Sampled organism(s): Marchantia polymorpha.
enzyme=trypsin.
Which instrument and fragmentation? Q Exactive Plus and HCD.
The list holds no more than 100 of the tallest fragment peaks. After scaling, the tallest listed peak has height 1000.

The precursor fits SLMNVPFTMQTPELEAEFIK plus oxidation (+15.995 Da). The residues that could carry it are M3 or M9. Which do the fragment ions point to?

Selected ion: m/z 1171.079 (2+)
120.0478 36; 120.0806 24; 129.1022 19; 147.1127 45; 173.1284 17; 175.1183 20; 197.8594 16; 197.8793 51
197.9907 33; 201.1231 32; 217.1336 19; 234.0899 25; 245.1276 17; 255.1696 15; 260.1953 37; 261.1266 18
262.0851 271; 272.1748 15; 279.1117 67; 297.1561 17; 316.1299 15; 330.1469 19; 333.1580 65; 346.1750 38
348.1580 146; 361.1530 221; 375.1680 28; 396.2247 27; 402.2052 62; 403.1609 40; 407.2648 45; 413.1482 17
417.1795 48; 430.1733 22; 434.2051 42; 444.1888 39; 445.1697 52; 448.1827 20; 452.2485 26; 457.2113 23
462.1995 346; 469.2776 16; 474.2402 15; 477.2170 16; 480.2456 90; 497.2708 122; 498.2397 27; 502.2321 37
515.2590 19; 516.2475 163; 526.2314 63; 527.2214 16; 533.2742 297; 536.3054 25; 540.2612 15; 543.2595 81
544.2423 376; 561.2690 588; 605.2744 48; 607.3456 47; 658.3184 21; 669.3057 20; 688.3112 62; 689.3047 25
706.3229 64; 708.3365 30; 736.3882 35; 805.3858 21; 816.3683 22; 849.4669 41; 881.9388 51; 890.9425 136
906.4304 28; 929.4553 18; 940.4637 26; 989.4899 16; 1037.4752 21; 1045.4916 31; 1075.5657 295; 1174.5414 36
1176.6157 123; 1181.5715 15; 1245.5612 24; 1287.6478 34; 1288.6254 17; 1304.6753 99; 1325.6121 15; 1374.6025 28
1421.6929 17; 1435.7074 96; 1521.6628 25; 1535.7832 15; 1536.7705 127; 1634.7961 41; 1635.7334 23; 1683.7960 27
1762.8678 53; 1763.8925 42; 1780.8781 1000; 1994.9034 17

It is M3, and not M9, that fits b4 at 462.1995, b5 at 561.2690 and y15 at 1780.8781. The modification lies on M3, hence SLM[Oxidation]NVPFTMQTPELEAEFIK.

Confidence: confident
Peaks accounted for: {"immonium F": 120.0806, "y1-H2O": 129.1022, "y1": 147.1127, "a2": 173.1284, "b2": 201.1231, "int. PF-CO": 217.1336, "int. M[Oxidation]N-CO": 234.0899, "int. PF": 245.1276, "y2": 260.1953, "int. LM[Oxidation]": 261.1266, "int. M[Oxidation]N": 262.0851, "b3-H2O": 330.1469, "int. PFT": 346.1750, "b3": 348.1580, "int. M[Oxidation]NV": 361.1530, "int. LM[Oxidation]N": 375.1680, "y3": 407.2648, "a4": 434.2051, "b4-H2O": 444.1888, "b4-NH3": 445.1697, "b4": 462.1995, "int. LM[Oxidation]NV": 474.2402, "int. PFTM": 477.2170, "b5-CH4SO": 497.2708, "a5": 533.2742, "y4": 536.3054, "int. PELEA": 540.2612, "b5-H2O": 543.2595, "b5-NH3": 544.2423, "b5": 561.2690, "int. PFTMQ": 605.2744, "y5": 607.3456, "b6": 658.3184, "int. PELEAE": 669.3057, "int. PFTMQT": 706.3229, "y6": 736.3882, "b7": 805.3858, "y7": 849.4669, "y15-H2O^2": 881.9388, "y15^2": 890.9425, "b8": 906.4304, "y16^2": 940.4637, "b9": 1037.4752, "y9": 1075.5657, "y10": 1176.6157, "y11-NH3": 1287.6478, "y11": 1304.6753, "y12": 1435.7074, "y13": 1536.7705, "y15-H2O": 1762.8678, "y15": 1780.8781}